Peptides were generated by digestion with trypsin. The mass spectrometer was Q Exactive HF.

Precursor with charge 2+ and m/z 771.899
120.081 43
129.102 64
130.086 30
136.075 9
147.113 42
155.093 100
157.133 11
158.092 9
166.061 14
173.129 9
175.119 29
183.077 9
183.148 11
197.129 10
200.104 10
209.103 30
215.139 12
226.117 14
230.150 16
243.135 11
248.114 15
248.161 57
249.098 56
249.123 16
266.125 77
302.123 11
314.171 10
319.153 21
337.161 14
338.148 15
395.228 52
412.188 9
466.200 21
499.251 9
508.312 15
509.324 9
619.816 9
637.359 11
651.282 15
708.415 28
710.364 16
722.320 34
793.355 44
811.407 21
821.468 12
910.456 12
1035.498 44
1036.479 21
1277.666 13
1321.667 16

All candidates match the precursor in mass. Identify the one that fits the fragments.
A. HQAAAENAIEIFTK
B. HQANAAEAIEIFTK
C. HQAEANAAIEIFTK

The answer is C.

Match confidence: 99%
Identified fragments:
mz,ion
266.13,b2
129.10,y1-H2O
248.16,y2
249.10,b2-NH3
395.23,y3
793.36,b8
1035.50,b10
120.08,imm. F
147.11,y1
722.32,b7
130.09,y1-NH3
466.20,b4
319.15,b3-H2O
230.15,y2-H2O
249.12,internal FT
651.28,b6
508.31,y4
248.11,b2-H2O
337.16,b3
1277.67,y12
821.47,y7
215.14,internal IE-CO
637.36,y5
243.14,internal IE
200.10,internal QA
314.17,internal AIE